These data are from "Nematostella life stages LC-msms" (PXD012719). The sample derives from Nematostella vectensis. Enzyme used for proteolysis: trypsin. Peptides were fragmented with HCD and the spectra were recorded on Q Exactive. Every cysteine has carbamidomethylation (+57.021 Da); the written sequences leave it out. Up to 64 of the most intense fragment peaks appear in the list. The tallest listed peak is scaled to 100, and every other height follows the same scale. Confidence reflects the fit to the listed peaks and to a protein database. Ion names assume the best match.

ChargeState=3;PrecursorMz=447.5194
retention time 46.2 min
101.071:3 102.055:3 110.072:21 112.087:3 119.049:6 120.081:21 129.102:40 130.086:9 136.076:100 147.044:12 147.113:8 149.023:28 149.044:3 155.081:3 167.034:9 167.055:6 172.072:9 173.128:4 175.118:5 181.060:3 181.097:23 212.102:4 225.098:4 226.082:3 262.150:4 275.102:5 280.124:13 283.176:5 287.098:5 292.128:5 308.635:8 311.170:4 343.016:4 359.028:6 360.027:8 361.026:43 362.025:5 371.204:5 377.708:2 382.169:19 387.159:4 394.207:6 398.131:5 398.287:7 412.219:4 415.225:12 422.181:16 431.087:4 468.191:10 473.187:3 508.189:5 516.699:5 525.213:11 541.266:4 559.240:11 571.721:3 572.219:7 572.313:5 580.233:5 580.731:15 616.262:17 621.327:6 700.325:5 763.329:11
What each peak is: [(101.071, "imm(Q)"), (110.072, "imm(H)"), (112.087, "imm(R-NH3)"), (120.081, "imm(F)"), (136.076, "imm(Y)"), (172.072, "internal NG"), (175.118, "y1"), (262.150, "y2"), (275.102, "b2-NH3"), (280.124, "y4(2+)"), (287.098, "internal NGD"), (292.128, "b2"), (308.635, "y5(2+)"), (382.169, "y6(2+)"), (422.181, "y3"), (468.191, "y8(2+)"), (516.699, "y9-NH3(2+)"), (525.213, "y9(2+)"), (559.240, "y4"), (580.233, "y10-H2O(2+)"), (580.731, "y10-NH3(2+)"), (616.262, "y5"), (763.329, "y6")]
Putative peptide: YQNGDFGHCSR
Estimated confidence: very strong, 99%
Modifications: only the fixed ones
Chemical formula: C55H77N19O19S
Theoretical neutral mass: 1339.5364 Da
Precursor mass error: -0.0 ppm
Share of listed intensity explained: 49%
Backbone bonds with an ion: 8 of 10
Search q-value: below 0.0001
Protein: Casein kinase II subunit beta (NEMVEDRAFT_v1g245041, A7SG27)
Residues: 101-111
Taxon: Nematostella vectensis
Order not shown by the fragments: Y1-Q2, G4-D5